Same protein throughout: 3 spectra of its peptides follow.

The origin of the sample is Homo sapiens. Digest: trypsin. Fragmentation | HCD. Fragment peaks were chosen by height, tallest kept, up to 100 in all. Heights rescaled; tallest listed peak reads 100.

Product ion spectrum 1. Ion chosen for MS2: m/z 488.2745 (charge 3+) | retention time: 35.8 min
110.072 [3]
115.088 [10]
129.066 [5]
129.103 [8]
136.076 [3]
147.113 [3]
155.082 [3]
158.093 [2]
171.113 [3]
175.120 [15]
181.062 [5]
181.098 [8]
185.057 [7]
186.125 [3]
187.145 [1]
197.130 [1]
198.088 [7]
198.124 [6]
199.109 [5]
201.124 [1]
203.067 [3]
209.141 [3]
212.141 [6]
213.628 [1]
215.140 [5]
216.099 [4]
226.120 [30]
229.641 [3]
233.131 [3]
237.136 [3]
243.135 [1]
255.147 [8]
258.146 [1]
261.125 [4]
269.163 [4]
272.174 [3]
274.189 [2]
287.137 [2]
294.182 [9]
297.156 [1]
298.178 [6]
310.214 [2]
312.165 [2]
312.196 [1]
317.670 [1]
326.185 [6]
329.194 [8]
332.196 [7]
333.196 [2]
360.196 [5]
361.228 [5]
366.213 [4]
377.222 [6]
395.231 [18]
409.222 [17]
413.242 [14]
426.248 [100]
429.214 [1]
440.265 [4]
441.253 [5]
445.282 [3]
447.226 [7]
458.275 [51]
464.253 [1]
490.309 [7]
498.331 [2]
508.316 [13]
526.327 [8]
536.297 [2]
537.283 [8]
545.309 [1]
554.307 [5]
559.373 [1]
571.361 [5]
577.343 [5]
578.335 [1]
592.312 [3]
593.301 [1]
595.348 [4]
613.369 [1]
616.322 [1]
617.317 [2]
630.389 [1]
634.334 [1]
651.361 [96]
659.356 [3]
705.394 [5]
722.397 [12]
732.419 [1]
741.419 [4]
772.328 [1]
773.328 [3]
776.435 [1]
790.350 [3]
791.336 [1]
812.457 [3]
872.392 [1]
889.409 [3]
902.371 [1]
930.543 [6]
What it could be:
1. PTLTLSQAPQPGPR (prob. 0.99)
Fragment ions: y_4 426.248 | y_6 651.361 | internal-PQ 226.120 | b_4-H2O 395.231 | y_4-NH3 409.222 | y_1 175.120 | b_4 413.242 | b_5-H2O 508.316 | y_7 722.397 | b_3-H2O 294.182 | y_5-NH3 537.283 | b_5 526.327 | y_3 329.194 | y_2-NH3 255.147 | b_2-H2O 181.098 | internal-SQ-H2O 198.088 | internal-PQ-CO 198.124 | y_6^2 326.185 | y_5 554.307 | internal-TL 215.140 | b_2 199.109 | b_7 741.419 | internal-SQ 216.099 | b_6-H2O 595.348 | y_2 272.174 | internal-PG 155.082 | a_2 171.113 | b_8 812.457 | a_5 498.331 | y_1-NH3 158.093 | internal-SQA 287.137 | y_3-NH3 312.165 | b_3 312.196 | internal-LS 201.124 | y_4^2 213.628 | internal-QAP 297.156 | y_6-NH3^2 317.670 | internal-TL-H2O 197.130 | internal-TL-CO 187.145 | y_6-NH3 634.334

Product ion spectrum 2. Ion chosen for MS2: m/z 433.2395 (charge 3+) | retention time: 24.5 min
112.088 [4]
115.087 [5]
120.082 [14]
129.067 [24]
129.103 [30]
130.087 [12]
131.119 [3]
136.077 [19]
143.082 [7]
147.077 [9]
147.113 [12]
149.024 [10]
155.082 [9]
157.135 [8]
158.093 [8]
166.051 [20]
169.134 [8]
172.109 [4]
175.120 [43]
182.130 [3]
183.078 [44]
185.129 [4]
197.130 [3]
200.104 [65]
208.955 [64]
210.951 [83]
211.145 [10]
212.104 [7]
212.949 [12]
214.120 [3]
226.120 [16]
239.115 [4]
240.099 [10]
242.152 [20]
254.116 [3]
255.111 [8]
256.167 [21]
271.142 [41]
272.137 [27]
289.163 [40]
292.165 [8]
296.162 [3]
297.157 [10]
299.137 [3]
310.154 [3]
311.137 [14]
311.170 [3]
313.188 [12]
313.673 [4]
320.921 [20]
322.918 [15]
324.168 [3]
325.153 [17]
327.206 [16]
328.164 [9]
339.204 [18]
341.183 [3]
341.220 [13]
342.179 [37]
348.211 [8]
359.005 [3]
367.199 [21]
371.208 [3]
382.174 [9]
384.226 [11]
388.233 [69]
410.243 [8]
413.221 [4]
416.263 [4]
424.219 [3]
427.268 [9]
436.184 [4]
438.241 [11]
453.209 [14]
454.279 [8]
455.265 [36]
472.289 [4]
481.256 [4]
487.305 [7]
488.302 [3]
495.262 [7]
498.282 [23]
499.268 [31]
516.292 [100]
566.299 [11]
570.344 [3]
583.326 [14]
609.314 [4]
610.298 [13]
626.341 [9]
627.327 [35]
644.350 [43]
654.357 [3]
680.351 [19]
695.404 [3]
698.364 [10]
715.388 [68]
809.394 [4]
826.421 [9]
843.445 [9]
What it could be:
1. AQAALQAQQVNR (prob. 0.99)
Fragment ions: y_4 516.292 | y_3 388.233 | y_6 715.388 | b_2 200.104 | b_2-NH3 183.078 | y_5 644.350 | y_1 175.120 | b_3 271.142 | y_2 289.163 | b_4 342.179 | b_5 455.265 | y_5-NH3 627.327 | y_4-NH3 499.268 | y_2-NH3 272.137 | y_4-H2O 498.282 | internal-AAL 256.167 | internal-LQ 242.152 | b_4-NH3 325.153 | b_6 583.326 | internal-ALQ 313.188 | b_5-NH3 438.241 | b_6-NH3 566.299 | internal-QAAL 384.226 | y_6-NH3 698.364 | internal-QAQ 328.164 | a_5 427.268 | y_7 843.445 | y_7-NH3 826.421 | internal-AL-CO 157.135 | y_1-NH3 158.093 | internal-AA 143.082 | internal-AA-CO 115.087 | internal-AL 185.129 | a_2 172.109 | R-NH3 immonium 112.088 | internal-VN 214.120 | y_3-NH3 371.208 | b_4-H2O 324.168 | b_3-NH3 254.116 | b_7 654.357

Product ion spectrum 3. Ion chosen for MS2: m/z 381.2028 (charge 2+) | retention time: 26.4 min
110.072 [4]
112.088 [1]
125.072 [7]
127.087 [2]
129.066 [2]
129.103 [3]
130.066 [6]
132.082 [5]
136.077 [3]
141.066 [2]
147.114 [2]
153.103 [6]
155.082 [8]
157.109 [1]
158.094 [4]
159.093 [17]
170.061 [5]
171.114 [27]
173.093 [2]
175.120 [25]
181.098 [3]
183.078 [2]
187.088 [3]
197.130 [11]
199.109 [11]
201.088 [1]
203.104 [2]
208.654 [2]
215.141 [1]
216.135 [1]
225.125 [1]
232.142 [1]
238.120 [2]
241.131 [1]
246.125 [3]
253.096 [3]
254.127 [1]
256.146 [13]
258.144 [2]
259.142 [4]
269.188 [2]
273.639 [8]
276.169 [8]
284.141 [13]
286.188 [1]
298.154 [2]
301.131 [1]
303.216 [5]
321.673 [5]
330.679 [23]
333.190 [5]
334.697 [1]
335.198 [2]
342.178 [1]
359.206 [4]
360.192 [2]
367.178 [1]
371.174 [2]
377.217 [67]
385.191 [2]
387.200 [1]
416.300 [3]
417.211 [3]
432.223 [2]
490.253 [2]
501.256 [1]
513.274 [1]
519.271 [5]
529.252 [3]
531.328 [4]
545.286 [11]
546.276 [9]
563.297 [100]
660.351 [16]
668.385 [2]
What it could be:
1. TPWTTR (prob. 0.98)
Fragment ions: y_4 563.297 | y_3 377.217 | a_2 171.114 | y_1 175.120 | y_5^2 330.679 | W immonium 159.093 | y_5 660.351 | internal-PW-CO 256.146 | internal-PW 284.141 | y_4-H2O 545.286 | b_2 199.109 | y_4-NH3 546.276 | y_4-NH3^2 273.639 | y_2 276.169 | y_5-H2O^2 321.673 | y_1-NH3 158.094 | y_2-NH3 259.142 | y_3-H2O 359.206 | b_2-H2O 181.098 | b_3 385.191 | y_3-NH3 360.192 | internal-TT 203.104 | b_3-H2O 367.178 | R-NH3 immonium 112.088 | y_1-H2O 157.109

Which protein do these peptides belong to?
Transcription initiation factor TFIID subunit 6 (TAF6, P49848).

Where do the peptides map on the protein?
TPWTTR (368-373), AQAALQAQQVNR (468-479), PTLTLSQAPQPGPR (489-502).

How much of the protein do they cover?
The sequence coverage is 32 of 677 residues, equal to 5%.